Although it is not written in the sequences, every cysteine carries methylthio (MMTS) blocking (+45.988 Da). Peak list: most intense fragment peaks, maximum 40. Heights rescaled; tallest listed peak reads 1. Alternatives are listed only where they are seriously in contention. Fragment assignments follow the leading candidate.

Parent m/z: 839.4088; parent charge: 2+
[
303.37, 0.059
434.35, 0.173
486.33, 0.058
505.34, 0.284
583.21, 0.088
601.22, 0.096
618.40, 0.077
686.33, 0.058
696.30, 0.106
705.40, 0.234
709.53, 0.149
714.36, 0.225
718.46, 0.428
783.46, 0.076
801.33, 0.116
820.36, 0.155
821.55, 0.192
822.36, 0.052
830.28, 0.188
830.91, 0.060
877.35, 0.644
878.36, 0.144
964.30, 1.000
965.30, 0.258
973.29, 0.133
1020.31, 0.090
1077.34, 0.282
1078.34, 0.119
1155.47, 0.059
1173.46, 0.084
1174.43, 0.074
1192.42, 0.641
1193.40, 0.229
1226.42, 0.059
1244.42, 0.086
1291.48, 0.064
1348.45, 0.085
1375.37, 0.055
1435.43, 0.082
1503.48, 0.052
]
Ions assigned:
303.37 → y2 +QR
434.35 → y3 +M
505.34 → y4 +A
618.40 → y5 +L
705.40 → y6 +S
820.36 → y7 +D
877.35 → y8 +G
964.30 → y9 +S
1077.34 → y10 +L
1192.42 → y11 +D
1291.48 → y12 +V
1348.45 → y13 +G
1435.43 → y14 +S
718.46 → y14 2+
486.33 → b5
601.22 → b6 +D
714.36 → b7 +L
801.33 → b8 +S
973.29 → b10 +GD
1173.46 → b12 +SL
1244.42 → b13 +A
1375.37 → b14 +M
1503.48 → b15 +Q
709.53 → y14-H2O 2+
583.21 → b6-H2O
696.30 → b7-H2O
783.46 → b8-H2O
1155.47 → b12-H2O
1226.42 → b13-H2O
686.33 → a7
830.28 → precursor-H2O 2+
878.36 → y8 13C
965.30 → y9 13C
1078.34 → y10 13C
1193.40 → y11 13C
Leading candidate: LESGVDLSGDSLAMQR
Chance of being right: 0.50
Other candidates: IESGVDLSGDSLAMQR (prob. 0.50)
Mass alone cannot separate the I and L versions.
Neutral mass: 1676.803 Da

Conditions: Enzyme used for proteolysis: trypsin. Spectra were acquired on LTQ Orbitrap Velos. MS2 resolution: low (0.5 m/z tolerance).